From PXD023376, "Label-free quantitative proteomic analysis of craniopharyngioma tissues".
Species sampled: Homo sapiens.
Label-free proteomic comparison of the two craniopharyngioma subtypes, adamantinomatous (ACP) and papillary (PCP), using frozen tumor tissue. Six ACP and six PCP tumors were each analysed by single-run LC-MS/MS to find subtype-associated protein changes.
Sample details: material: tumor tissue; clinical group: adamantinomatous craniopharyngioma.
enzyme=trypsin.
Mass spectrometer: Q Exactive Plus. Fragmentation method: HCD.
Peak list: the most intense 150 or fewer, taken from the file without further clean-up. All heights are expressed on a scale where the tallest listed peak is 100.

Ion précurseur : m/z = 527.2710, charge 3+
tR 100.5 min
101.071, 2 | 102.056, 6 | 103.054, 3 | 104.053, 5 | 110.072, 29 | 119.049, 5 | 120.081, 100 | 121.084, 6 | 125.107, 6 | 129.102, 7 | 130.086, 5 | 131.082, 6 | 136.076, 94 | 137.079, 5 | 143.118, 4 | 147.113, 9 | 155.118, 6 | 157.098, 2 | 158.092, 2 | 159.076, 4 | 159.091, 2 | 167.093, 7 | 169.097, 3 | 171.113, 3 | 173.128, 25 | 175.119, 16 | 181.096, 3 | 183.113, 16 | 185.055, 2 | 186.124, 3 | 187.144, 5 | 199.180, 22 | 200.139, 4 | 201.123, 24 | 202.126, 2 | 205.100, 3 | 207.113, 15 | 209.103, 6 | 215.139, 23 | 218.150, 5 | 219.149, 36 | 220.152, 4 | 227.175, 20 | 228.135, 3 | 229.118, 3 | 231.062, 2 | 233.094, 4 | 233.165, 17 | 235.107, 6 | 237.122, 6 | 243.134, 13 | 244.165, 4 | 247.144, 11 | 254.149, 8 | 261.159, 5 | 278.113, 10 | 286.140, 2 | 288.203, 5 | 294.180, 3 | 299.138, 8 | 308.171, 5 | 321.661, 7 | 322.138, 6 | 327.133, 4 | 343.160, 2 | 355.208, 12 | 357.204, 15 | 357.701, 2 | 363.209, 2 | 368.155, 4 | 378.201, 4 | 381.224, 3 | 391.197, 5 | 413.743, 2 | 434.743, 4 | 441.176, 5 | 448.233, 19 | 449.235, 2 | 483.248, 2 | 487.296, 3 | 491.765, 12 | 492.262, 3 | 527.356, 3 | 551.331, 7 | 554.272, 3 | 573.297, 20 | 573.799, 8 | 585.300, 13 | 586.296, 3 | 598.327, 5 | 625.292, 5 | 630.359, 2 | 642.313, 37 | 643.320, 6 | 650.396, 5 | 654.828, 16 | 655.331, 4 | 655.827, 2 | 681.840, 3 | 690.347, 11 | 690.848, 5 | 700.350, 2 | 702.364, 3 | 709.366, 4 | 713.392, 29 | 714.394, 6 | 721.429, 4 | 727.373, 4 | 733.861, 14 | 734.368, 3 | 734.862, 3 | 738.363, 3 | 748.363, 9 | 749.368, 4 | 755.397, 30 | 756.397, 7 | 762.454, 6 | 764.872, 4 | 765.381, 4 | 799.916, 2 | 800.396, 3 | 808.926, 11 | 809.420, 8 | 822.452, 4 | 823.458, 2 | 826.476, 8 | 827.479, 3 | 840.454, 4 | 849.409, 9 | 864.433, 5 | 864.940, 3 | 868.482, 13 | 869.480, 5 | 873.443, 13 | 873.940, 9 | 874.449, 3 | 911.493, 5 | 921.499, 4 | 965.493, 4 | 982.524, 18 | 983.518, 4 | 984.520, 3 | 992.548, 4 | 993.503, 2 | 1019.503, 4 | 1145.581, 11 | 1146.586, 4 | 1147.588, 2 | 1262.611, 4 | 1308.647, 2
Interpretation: LSAYYNLLH[Carbamidomethyl]C[Carbamidomethyl]LR
Assignment confidence: 90%
Chemical formula: C71H110N20O19S | Precursor error: -4.1 ppm | Intensity explained: 51% | Species: Homo sapiens | Observed mass: 1578.791 Da
Peak assignments: y1 at 175.119, y2 at 288.203, y3 at 448.233, y4 at 642.313, y4^2 at 321.661, y5 at 755.397, y5^2 at 378.201, y6 at 868.482, y6^2 at 434.743, y7 at 982.524, y7^2 at 491.765, y8 at 1145.581, y8^2 at 573.297, y9 at 1308.647, y9^2 at 654.828, y10^2 at 690.347, y11^2 at 733.861, b2 at 201.123, y1-17 at 158.092, y4-17 at 625.292, y5-17 at 738.363, y7-17 at 965.493, y7-17^2 at 483.248, y10-17^2 at 681.840, b2-18 at 183.113, b3-18 at 254.149, a2 at 173.128, a3 at 244.165, SA-28 internal at 131.082, SA internal at 159.076, LL-28 internal at 199.180, NL-28 internal at 200.139, AY-28 internal at 207.113, LL internal at 227.175, NL internal at 228.135, AY internal at 235.107, YN internal at 278.113, YY-28 internal at 299.138, LH[Carbamidomethyl] internal at 308.171, SAY internal at 322.138, YY internal at 327.133, YNL internal at 391.197, YYN internal at 441.176, imm(H) at 110.072, imm(Y) at 136.076, imm(Y) M+1 at 137.079, b2 M+1 at 202.126, y3 M+1 at 449.235, y7^2 M+1 at 492.262, y8^2 M+1 at 573.799, y4 M+1 at 643.320, y9^2 M+1 at 655.331, y9^2 M+2 at 655.827, y10^2 M+1 at 690.848, y11^2 M+1 at 734.368, y5 M+1 at 756.397, y6 M+1 at 869.480, y8 M+1 at 1146.586, y8 M+2 at 1147.588